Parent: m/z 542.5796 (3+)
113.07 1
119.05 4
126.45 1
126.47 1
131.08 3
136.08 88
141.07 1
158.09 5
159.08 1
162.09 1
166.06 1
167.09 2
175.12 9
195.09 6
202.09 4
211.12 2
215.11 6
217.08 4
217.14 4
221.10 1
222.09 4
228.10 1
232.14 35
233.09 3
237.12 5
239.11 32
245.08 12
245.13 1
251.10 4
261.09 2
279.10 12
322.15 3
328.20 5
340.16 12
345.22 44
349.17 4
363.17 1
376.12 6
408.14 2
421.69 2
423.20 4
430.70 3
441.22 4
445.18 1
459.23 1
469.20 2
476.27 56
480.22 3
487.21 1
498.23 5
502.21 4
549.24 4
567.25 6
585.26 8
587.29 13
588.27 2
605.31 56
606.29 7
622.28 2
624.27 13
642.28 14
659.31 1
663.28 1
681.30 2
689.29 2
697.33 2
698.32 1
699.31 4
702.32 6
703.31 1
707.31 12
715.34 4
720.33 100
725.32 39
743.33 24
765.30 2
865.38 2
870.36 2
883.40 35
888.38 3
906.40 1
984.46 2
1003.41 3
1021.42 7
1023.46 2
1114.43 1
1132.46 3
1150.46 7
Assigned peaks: 175.12 y1; 232.14 y2; 345.22 y3; 476.27 y4; 605.31 y5; 720.33 y6; 883.40 y7; 239.11 b2; 340.16 b3; 498.23 b5; 585.26 b6; 642.28 b7; 743.33 b8; 906.40 b9; 1021.42 b10; 1150.46 b11; 158.09 y1-NH3; 215.11 y2-NH3; 328.20 y3-NH3; 587.29 y5-H2O; 702.32 y6-H2O; 703.31 y6-NH3; 865.38 y7-H2O; 1023.46 y9-H2O; 221.10 b2-H2O; 322.15 b3-H2O; 423.20 b4-H2O; 480.22 b5-H2O; 567.25 b6-H2O; 624.27 b7-H2O; 725.32 b8-H2O; 363.17 b8-H2O(2+); 888.38 b9-H2O; 1003.41 b10-H2O; 502.21 b10-H2O(2+); 1132.46 b11-H2O; 211.12 a2; 715.34 a8; 131.08 internal-TG-CO; 141.07 internal-TG-H2O; 159.08 internal-TG; 217.08 internal-DE-CO; 245.08 internal-DE; 251.10 internal-YD-CO; 261.09 internal-EM; 279.10 internal-YD; 376.12 internal-DEM; 408.14 internal-YDE; 136.08 immonium Y
First choice: THTTGSGTYDEMIGR
Estimated probability: 0.99
Elemental formula: C66H104N20O26S
Calculated mass: 1624.7151 Da
Precursor mass error: +1.1 ppm
Cleavages seen: 12 of 14
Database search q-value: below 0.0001
Source protein: glycogenin glucosyltransferase (SMACR_06637, A0A8S8ZK61)
Residues: 226-240
Protein's organism: Sordaria macrospora
Observed mass: 1624.717 Da
Order not fixed by the main ion series: T1-H2, T4-G5

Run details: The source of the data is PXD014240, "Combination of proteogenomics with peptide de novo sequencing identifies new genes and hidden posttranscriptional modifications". Biological source: Sordaria macrospora. Conditions of this sample: strain: R19027 (wild type); genotype: wild type; genome: PRJNA391581; material: mycelium; time: 7 days; medium: BMM liquid medium; method: trypsin digestion, pH 8. The sample was digested using trypsin.